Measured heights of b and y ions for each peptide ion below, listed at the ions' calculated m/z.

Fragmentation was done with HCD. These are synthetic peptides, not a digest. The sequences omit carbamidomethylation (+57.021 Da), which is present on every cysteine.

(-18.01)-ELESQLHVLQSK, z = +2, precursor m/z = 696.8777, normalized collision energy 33
147.113 38.99 (y1)
225.123 39.99 (b2)
234.145 100.00 (y2)
354.166 62.01 (b3)
356.211 9.00 (y6^2)
362.203 41.99 (y3)
412.753 11.00 (y7^2)
441.198 32.01 (b4)
475.287 87.01 (y4)
476.782 8.00 (y8^2)
520.298 47.00 (y9^2)
569.257 56.98 (b5)
574.356 64.01 (y5)
584.820 14.00 (y10^2)
682.341 28.00 (b6)
711.415 99.02 (y6)
819.400 75.98 (b7)
824.499 54.98 (y7)
918.468 66.02 (b8)
952.557 12.00 (y8)
1031.552 46.00 (b9)
1039.589 18.99 (y9)
1159.611 26.00 (b10)
1246.643 8.00 (b11)

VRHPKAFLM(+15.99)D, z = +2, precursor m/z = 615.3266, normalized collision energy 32
256.177 46.92 (b2)
281.080 100.00 (y2)
309.695 3.70 (b5^2)
345.214 13.57 (b6^2)
393.236 69.14 (b3)
394.164 40.75 (y3)
418.748 28.39 (b7^2)
475.290 86.43 (b8^2)
490.288 8.64 (b4)
541.233 9.88 (y4)
548.808 45.68 (b9^2)
565.792 4.94 (y9^2)
612.270 7.41 (y5)
618.383 56.79 (b5)
689.421 41.97 (b6)
740.365 6.17 (y6)
836.489 48.14 (b7)
837.417 22.22 (y7)
949.573 48.14 (b8)
974.476 9.88 (y8)

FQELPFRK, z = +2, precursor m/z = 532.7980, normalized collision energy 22
147.113 5.00 (y1)
276.134 85.99 (b2)
303.214 2.00 (y2)
395.235 5.00 (y6^2)
405.177 49.00 (b3)
459.264 27.00 (y7^2)
518.261 28.00 (b4)
547.335 100.00 (y4)
660.419 34.01 (y5)
789.462 93.02 (y6)
917.520 2.00 (y7)
918.483 4.00 (b7)